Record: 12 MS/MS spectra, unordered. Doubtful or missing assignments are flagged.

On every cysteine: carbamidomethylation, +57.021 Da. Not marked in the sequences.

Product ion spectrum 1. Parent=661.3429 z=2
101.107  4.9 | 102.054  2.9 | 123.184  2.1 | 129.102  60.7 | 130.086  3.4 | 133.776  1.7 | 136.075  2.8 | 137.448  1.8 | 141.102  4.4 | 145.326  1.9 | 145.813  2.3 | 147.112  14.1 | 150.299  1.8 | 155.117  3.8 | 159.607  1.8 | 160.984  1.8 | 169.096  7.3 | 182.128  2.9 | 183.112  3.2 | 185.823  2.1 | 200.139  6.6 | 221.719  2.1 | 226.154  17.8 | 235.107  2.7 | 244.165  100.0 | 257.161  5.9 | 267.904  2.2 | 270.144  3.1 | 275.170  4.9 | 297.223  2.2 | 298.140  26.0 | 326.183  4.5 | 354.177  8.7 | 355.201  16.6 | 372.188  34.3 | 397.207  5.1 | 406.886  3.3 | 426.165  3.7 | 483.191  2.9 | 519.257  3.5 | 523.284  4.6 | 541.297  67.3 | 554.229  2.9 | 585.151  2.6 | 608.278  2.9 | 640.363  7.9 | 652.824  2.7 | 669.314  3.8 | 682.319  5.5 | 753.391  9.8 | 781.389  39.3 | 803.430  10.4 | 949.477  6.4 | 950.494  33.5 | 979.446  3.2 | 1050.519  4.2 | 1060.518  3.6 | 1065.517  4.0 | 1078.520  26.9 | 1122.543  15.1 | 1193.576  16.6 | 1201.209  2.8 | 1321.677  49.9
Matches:
- KAGDFYVPAEPK (secure, 99%)
Ions assigned: 244.165: y2, 541.297: y5, 129.102: y1-H2O, 1321.677: prec, 781.389: b7, 372.188: b4, 950.494: y8, 1078.520: b10, 298.140: int PAE, 226.154: y2-H2O, 355.201: y3-H2O, 1193.576: y11, 1122.543: y10, 147.112: y1, 803.430: y7, 753.391: a7, 354.177: b4-H2O, 640.363: y6, 169.096: int PA, 200.139: b2, 949.477: b9, 257.161: b3, 682.319: b6, 397.207: int VPAE, 101.107: a1, 523.284: y5-H2O, 141.102: int PA-CO, 1050.519: a10, 1065.517: y9, 426.165: int DFY, 1060.518: b10-H2O, 519.257: b5, 130.086: y1-NH3, 183.112: b2-NH3, 102.054: Imm-E, 182.128: b2-H2O, 136.075: Imm-Y, 652.824: prec-NH3(2+)

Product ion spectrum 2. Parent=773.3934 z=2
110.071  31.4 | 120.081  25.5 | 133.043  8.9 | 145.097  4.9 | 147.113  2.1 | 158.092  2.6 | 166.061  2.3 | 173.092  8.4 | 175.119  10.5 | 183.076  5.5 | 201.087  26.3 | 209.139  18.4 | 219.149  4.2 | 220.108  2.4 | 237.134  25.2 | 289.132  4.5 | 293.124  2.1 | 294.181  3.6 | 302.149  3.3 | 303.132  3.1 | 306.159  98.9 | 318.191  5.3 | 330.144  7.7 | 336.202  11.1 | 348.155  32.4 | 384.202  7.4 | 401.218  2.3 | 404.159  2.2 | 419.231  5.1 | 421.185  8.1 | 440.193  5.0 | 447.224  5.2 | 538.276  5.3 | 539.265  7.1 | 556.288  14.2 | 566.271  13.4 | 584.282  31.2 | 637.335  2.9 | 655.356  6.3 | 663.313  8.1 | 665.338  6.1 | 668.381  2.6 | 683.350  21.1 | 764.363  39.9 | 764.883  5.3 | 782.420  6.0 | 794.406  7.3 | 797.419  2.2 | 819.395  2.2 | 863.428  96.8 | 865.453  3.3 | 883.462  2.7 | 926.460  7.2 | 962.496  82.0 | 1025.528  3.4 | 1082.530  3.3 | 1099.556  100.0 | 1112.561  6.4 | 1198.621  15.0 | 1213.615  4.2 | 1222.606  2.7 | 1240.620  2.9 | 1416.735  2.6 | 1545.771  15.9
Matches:
- EAFVHVVTLEDMR (secure, 99%)
Ions assigned: 1099.556: y9, 306.159: y2, 863.428: y7, 962.496: y8, 764.363: y6, 348.155: b3, 110.071: Imm-H, 584.282: b5, 201.087: b2, 120.081: Imm-F, 237.134: int VH, 683.350: b6, 209.139: int VH-CO, 1545.771: prec, 1198.621: y10, 556.288: a5, 566.271: b5-H2O, 336.202: int VHV, 175.119: y1, 173.092: a2, 421.185: y3, 663.313: y5, 330.144: b3-H2O, 384.202: int FVH, 655.356: a6, 665.338: b6-H2O, 782.420: b7, 183.076: b2-H2O, 764.883: prec-NH3(2+), 447.224: b4, 419.231: a4, 289.132: y2-NH3, 1082.530: y9-NH3, 865.453: b8-H2O, 1240.620: b11, 883.462: b8, 1222.606: b11-H2O, 1416.735: y12, 158.092: y1-NH3, 404.159: y3-NH3

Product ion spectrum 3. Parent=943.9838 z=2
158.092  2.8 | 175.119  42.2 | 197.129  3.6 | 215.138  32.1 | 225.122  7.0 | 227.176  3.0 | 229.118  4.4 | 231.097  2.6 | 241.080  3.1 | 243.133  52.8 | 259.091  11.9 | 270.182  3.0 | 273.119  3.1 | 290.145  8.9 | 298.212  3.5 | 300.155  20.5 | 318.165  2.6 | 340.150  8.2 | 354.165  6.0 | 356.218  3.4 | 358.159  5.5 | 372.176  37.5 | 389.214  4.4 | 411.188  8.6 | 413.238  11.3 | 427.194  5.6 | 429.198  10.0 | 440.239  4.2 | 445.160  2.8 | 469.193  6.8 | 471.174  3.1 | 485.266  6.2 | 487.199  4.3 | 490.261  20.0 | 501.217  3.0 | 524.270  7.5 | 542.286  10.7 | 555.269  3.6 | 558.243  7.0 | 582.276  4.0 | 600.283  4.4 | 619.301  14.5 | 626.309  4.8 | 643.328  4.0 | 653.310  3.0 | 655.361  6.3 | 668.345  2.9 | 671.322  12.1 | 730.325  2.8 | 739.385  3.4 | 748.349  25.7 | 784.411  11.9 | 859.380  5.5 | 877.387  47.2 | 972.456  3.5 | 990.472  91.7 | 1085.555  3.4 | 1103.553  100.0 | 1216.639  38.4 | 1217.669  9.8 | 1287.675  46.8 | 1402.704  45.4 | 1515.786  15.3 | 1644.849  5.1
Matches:
- LEELDALLLEEETVDR (secure, 99%)
Ions assigned: 1103.553: y9, 990.472: y8, 243.133: b2, 877.387: y7, 1287.675: y11, 1402.704: y12, 175.119: y1, 1216.639: y10, 372.176: b3, 215.138: a2, 748.349: y6, 300.155: int LDA, 490.261: y4, 1515.786: y13, 619.301: y5, 671.322: b6, 259.091: int EE, 784.411: b7, 413.238: int LDAL, 429.198: int ELDA, 290.145: y2, 340.150: int ELD-H2O, 225.122: b2-H2O, 354.165: b3-H2O, 358.159: int ELD, 859.380: y7-H2O, 600.283: b5, 389.214: y3, 229.118: int LD, 487.199: int EELD, 643.328: a6, 582.276: b5-H2O, 298.212: int ALL, 972.456: y8-H2O, 1085.555: y9-H2O, 356.218: int LLE, 273.119: y2-NH3, 241.080: int EE-H2O, 501.217: int LEEE, 227.176: int LL, 653.310: b6-H2O, 158.092: y1-NH3, 231.097: int ET

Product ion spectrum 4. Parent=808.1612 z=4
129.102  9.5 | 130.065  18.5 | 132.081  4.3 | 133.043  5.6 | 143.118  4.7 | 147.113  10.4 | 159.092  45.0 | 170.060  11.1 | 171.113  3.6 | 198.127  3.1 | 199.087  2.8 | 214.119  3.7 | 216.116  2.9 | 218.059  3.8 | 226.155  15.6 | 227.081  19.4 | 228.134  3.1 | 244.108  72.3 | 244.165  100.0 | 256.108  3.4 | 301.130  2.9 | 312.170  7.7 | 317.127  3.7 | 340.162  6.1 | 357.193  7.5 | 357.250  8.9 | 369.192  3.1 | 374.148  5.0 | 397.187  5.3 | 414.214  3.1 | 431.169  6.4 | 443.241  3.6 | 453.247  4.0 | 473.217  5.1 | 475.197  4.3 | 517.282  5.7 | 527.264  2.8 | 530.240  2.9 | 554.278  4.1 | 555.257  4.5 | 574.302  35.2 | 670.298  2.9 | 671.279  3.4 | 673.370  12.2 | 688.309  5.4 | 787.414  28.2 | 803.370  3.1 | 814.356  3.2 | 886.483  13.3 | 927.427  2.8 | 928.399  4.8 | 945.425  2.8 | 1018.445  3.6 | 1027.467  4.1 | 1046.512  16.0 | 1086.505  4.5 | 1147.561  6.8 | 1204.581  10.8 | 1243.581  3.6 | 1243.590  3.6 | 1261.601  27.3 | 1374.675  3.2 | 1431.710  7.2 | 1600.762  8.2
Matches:
- VAVLDYVEPSPQGTRWGLGGTCVNVGCIPK (secure, 99%)
Ions assigned: 244.165: y2, 244.108: int WG, 159.092: Imm-W, 574.302: y5, 787.414: y7, 1261.601: y12, 1046.512: y9, 226.155: y2-H2O, 886.483: y8, 673.370: y6, 1204.581: y11, 147.113: y1, 129.102: y1-H2O, 357.250: y3, 1600.762: y15-NH3, 357.193: int WGL, 1431.710: y14, 1147.561: y10, 431.169: int NVGC, 517.282: y4, 133.043: Imm-C(cam), 473.217: int CVNV, 374.148: int CVN, 143.118: a2, 475.197: int TCVN, 218.059: int GC, 214.119: int VN, 317.127: int VGC, 1243.590: y12-H2O, 171.113: b2, 1374.675: y13, 414.214: int WGLG, 228.134: int GLG

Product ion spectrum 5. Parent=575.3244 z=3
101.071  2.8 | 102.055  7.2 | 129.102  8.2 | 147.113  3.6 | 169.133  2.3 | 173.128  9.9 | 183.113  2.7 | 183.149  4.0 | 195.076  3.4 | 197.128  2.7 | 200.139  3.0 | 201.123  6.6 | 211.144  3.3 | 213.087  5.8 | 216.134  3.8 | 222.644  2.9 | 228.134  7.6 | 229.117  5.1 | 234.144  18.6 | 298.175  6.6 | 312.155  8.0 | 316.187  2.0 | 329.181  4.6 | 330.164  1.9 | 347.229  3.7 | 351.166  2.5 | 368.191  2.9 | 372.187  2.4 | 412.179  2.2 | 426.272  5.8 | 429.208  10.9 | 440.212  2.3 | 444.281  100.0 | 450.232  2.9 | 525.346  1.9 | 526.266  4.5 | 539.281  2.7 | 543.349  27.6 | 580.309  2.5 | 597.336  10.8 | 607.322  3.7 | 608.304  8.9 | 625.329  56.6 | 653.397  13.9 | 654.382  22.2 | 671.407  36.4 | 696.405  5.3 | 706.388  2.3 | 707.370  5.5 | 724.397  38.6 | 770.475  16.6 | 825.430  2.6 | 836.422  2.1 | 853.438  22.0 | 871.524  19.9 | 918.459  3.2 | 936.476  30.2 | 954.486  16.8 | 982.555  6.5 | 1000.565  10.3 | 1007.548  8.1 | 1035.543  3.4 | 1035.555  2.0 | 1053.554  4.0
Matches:
- KENGPVVETVQVPLSK (secure, 99%)
Ions assigned: 444.281: y4, 625.329: b6, 724.397: b7, 671.407: y6, 936.476: b9-H2O, 543.349: y5, 654.382: y6-NH3, 853.438: b8, 871.524: y8, 234.144: y2, 954.486: b9, 770.475: y7, 653.397: y6-H2O, 429.208: b4, 597.336: a6, 1000.565: y9, 173.128: int TV-CO, 608.304: b6-NH3, 129.102: y1-H2O, 312.155: int VET-H2O, 228.134: int VQ, 102.055: Imm-E, 201.123: int TV, 298.175: int PLS, 982.555: y9-H2O, 426.272: y4-H2O, 707.370: b7-NH3, 696.405: a7, 229.117: int VE, 329.181: int TVQ, 526.266: b5, 183.149: int PL-CO, 1053.554: b10, 216.134: y2-H2O, 607.322: b6-H2O, 347.229: y3, 147.113: y1, 1035.543: b10-H2O, 211.144: int PL, 200.139: int VQ-CO, 368.191: int NGPV, 222.644: y4(2+), 101.071: Imm-Q, 197.128: int PV, 183.113: int TV-H2O, 372.187: b3, 706.388: b7-H2O, 169.133: int PV-CO, 412.179: b4-NH3, 330.164: int VET

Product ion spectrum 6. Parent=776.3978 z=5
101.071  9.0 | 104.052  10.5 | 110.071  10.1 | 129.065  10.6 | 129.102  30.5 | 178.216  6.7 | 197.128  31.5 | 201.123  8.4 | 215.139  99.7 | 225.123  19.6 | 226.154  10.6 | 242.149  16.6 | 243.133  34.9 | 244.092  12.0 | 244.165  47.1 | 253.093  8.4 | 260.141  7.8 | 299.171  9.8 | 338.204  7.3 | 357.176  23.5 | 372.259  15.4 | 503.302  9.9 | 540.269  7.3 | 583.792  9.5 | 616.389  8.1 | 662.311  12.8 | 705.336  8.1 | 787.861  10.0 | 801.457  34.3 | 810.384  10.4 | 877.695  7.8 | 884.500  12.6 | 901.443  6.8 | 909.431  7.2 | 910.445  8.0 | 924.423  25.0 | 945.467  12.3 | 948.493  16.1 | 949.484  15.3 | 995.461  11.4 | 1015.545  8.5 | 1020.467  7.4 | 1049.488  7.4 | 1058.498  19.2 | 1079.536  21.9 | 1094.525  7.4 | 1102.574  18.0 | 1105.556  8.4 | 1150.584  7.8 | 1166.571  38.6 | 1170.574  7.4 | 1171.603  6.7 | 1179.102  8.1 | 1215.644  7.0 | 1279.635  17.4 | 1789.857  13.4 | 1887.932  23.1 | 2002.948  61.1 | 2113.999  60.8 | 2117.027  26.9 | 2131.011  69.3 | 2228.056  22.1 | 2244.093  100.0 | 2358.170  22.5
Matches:
- EIIQDVTLHDLDVANARPQGGQDILSMM(ox)GQLMKPK (probable, 85%)
Ions assigned: 215.139: a2, 244.165: y2, 1166.571: y10, 243.133: b2, 801.457: y7, 129.102: y1-H2O, 357.176: int IQD, 1079.536: y9, 225.123: b2-H2O, 1102.574: y10-CH4SO, 1279.635: y11, 948.493: y8, 372.259: y3, 884.500: y8-CH4SO, 226.154: y2-H2O, 104.052: Imm-M, 110.071: Imm-H, 503.302: y4, 299.171: int GQL, 583.792: y10(2+), 101.071: Imm-Q, 1015.545: y9-CH4SO, 616.389: y5, 540.269: y9(2+), 338.204: b3-H2O

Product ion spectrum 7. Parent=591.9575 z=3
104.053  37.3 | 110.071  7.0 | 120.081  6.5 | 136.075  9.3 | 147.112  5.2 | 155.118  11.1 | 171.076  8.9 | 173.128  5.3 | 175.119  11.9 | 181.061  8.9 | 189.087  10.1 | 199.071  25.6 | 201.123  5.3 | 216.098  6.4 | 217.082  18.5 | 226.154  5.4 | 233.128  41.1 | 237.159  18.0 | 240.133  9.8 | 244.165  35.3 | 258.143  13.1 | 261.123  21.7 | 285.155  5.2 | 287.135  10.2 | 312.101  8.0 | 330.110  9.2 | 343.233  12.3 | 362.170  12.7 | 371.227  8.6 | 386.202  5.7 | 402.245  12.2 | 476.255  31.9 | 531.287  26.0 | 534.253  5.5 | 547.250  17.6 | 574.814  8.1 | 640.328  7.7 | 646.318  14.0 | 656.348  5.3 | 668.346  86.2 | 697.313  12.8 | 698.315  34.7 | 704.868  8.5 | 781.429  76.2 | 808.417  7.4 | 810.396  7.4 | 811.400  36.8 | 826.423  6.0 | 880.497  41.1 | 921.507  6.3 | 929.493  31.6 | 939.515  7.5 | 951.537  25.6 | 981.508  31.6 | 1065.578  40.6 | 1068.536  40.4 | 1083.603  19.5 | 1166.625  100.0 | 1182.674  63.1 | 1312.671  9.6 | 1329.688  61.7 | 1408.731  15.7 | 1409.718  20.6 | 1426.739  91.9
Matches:
- ESMPYTNAVIHEVQR (secure, 99%)
Ions assigned: 1166.625: y10, 1426.739: y12, 668.346: y5, 781.429: y6, 1329.688: y11, 880.497: y7, 233.128: int PY-CO, 1065.578: y9, 104.053: Imm-M, 476.255: y12(3+), 531.287: y4, 199.071: b2-H2O, 951.537: y8, 261.123: int PY, 1409.718: y12-NH3, 217.082: b2, 547.250: int PYTNA, 1408.731: y12-H2O, 646.318: int PYTNAV, 362.170: int PYT, 402.245: y3, 175.119: y1, 287.135: int TNA, 189.087: a2, 1312.671: y11-NH3, 136.075: Imm-Y, 330.110: b3-H2O, 704.868: y12-H2O(2+), 574.814: y10-H2O(2+), 110.071: Imm-H, 216.098: int TN, 386.202: int TNAV, 656.348: y11-H2O(2+), 285.155: int NAV

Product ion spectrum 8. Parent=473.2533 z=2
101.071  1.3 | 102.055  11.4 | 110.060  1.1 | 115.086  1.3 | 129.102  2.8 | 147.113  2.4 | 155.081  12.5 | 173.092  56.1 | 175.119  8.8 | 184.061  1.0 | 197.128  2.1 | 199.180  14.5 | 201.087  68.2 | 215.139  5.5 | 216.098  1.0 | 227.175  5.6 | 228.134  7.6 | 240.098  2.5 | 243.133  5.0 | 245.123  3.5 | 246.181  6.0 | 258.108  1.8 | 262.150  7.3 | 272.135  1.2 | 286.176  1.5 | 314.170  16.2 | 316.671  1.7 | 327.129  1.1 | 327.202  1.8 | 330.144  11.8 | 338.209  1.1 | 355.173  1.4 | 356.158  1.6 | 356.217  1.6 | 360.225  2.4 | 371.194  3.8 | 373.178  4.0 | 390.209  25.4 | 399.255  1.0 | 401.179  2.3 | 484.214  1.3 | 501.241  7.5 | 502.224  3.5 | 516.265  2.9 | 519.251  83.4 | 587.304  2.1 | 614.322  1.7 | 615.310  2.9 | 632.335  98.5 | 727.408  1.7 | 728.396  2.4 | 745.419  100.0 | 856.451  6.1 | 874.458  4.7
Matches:
- AELLEQSR (secure, 99%)
Ions assigned: 745.419: y6, 632.335: y5, 519.251: y4, 201.087: b2, 173.092: a2, 390.209: y3, 314.170: b3, 199.180: int LL-CO, 102.055: Imm-E, 175.119: y1, 501.241: y4-H2O, 262.150: y2, 856.451: y7-H2O, 227.175: int LL, 215.139: int EL-CO, 243.133: int EL, 874.458: y7, 373.178: y3-NH3, 371.194: int LEQ, 502.224: y4-NH3, 245.123: y2-NH3, 615.310: y5-NH3, 240.098: int EQ-H2O, 728.396: y6-NH3, 258.108: int EQ, 316.671: y5(2+), 727.408: y6-H2O, 614.322: y5-H2O, 356.217: int ELL, 286.176: a3, 101.071: Imm-Q, 338.209: int ELL-H2O, 216.098: int QS

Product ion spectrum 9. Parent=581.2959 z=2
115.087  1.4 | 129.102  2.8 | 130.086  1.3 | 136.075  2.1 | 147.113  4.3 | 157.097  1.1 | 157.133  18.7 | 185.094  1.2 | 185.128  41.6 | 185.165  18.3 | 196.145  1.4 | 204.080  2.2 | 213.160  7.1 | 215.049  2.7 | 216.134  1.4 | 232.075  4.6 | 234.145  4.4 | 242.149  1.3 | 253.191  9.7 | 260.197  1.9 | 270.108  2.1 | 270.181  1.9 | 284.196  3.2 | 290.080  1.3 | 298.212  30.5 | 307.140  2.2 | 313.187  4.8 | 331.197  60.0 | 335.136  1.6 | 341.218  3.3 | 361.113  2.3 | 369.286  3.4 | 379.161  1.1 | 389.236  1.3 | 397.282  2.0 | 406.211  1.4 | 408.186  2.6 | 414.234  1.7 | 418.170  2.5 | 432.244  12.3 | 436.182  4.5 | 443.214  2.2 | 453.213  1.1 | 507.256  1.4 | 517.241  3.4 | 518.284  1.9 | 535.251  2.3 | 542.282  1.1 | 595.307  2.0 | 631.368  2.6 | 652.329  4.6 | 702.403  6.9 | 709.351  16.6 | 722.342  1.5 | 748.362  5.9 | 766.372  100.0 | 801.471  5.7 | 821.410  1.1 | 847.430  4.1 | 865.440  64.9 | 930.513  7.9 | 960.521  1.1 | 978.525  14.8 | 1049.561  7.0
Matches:
- ACEVALEEIK (probable, 90%)
Ions assigned: 930.513: y8, 702.403: y6, 801.471: y7, 232.075: b2, 147.113: y1, 129.102: y1-H2O, 631.368: y5, 361.113: b3, 204.080: a2, 518.284: y4, 260.197: y2, 389.236: y3, 130.086: y1-NH3
Further peaks fit a co-eluting peptide: LAIVGGGYTPSK, 2+, precursor 581.83. Ions: 185.128: b2, 234.145: y2, 298.212: b3, 331.197: y3, 397.282: b4, 432.244: y4, 595.307: y5, 652.329: y6, 709.351: y7, 766.372: y8, 865.440: y9, 978.525: y10, 1049.561: y11

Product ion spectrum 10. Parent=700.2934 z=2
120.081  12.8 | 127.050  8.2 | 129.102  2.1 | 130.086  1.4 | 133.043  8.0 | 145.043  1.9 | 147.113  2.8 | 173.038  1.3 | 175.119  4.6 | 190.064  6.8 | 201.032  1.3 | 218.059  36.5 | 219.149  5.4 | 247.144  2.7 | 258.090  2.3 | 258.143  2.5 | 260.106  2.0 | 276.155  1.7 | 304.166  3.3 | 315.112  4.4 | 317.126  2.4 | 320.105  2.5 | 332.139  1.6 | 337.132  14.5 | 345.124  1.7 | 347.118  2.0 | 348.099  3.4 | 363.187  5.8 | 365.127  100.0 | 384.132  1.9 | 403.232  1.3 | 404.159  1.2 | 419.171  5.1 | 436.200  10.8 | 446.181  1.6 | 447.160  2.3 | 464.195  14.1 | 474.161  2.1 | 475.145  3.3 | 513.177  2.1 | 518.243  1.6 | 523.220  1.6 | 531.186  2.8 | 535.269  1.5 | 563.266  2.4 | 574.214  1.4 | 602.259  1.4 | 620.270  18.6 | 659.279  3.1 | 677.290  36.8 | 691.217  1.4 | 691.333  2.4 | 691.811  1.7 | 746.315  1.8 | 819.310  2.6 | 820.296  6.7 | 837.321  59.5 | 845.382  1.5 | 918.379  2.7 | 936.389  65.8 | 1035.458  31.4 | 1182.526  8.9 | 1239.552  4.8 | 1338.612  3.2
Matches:
- CGFVVCGPCSEK (secure, 99%)
Ions assigned: 365.127: b3, 936.389: y8, 837.321: y7, 677.290: y6, 218.059: b2, 1035.458: y9, 620.270: y5, 337.132: a3, 464.195: b4, 120.081: Imm-F, 436.200: a4, 1182.526: y10, 133.043: a1, 190.064: a2, 820.296: y7-NH3, 363.187: y3, 219.149: int FV-CO, 1239.552: y11, 315.112: int CGP, 475.145: int CGPC, 304.166: int GFV, 659.279: y6-H2O, 147.113: y1, 918.379: y8-H2O, 247.144: int FV, 819.310: y7-H2O, 258.143: y2-H2O, 563.266: b5, 317.126: int VCG, 258.090: int PC, 474.161: int PCSE, 129.102: y1-H2O, 347.118: b3-H2O, 260.106: int VC, 345.124: int PCS, 276.155: y2, 523.220: y4, 446.181: b4-H2O, 535.269: a5, 130.086: y1-NH3, 602.259: y5-H2O, 403.232: int GFVV

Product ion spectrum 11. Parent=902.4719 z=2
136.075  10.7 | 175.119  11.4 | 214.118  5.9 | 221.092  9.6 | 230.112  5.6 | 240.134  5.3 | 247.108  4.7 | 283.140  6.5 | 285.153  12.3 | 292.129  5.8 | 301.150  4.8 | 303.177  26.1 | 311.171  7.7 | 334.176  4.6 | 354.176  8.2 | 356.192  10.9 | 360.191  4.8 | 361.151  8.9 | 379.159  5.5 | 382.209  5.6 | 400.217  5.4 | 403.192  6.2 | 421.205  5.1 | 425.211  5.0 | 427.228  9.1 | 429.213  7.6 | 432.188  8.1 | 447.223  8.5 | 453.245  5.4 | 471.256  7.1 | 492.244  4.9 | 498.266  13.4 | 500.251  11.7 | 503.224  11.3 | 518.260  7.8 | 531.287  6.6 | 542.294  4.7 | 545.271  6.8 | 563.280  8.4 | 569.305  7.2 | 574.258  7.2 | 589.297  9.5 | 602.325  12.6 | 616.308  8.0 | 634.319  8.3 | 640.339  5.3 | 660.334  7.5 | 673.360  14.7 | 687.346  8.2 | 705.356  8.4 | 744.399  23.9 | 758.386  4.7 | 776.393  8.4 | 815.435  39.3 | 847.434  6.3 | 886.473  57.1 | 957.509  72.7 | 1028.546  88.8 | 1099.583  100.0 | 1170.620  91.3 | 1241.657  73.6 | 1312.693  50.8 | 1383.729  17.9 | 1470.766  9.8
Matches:
- YGLSAAAAAAAAAAAAVEQR (secure, 99%)
Ions assigned: 1099.583: y12, 1170.620: y13, 1028.546: y11, 1241.657: y14, 957.509: y10, 886.473: y9, 1312.693: y15, 815.435: y8, 303.177: y2, 744.399: y7, 1383.729: y16, 673.360: y6, 602.325: y5, 285.153: int AAAA, 175.119: y1, 136.075: Imm-Y, 1470.766: y17, 221.092: b2, 705.356: b8, 563.280: b6, 776.393: b9, 634.319: b7, 687.346: b8-H2O, 616.308: b7-H2O, 545.271: b6-H2O, 531.287: y4, 847.434: b10, 214.118: int AAA, 230.112: int SAA, 421.205: b4, 492.244: b5, 301.150: int SAAA, 758.386: b9-H2O, 334.176: b3

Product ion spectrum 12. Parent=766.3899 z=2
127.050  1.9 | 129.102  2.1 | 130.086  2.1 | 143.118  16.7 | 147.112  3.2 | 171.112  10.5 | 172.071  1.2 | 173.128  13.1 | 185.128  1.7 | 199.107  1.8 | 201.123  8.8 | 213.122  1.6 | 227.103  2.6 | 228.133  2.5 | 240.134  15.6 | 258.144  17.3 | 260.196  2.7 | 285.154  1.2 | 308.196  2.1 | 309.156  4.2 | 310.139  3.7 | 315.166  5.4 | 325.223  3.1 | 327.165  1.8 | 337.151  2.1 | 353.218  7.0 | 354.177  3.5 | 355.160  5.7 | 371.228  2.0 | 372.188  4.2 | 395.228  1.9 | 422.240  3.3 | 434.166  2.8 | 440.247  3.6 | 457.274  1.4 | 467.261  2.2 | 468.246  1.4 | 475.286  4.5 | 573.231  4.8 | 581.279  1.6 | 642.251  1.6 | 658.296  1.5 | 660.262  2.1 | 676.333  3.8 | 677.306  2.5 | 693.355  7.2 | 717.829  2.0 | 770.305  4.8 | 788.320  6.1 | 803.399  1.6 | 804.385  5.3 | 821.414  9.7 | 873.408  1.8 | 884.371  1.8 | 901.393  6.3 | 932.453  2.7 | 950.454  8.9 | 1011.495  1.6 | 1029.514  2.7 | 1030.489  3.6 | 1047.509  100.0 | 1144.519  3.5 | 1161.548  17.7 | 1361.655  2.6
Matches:
- KEINEKIDGSENR (outside chance, 35%)
Ions assigned: 1047.509: y9, 1161.548: y10, 258.144: b2, 240.134: b2-H2O, 353.218: b3-H2O, 372.188: int NEK, 1030.489: y9-NH3, 354.177: int NEK-H2O, 1144.519: y10-NH3, 228.133: int IN, 467.261: b4-H2O, 660.262: y6-NH3, 371.228: b3, 581.279: y10(2+), 468.246: b4-NH3

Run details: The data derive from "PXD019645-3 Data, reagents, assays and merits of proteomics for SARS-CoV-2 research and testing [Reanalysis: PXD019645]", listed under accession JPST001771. Cleavage enzyme: trypsin. What were the spectra measured on? Orbitrap Fusion Lumos.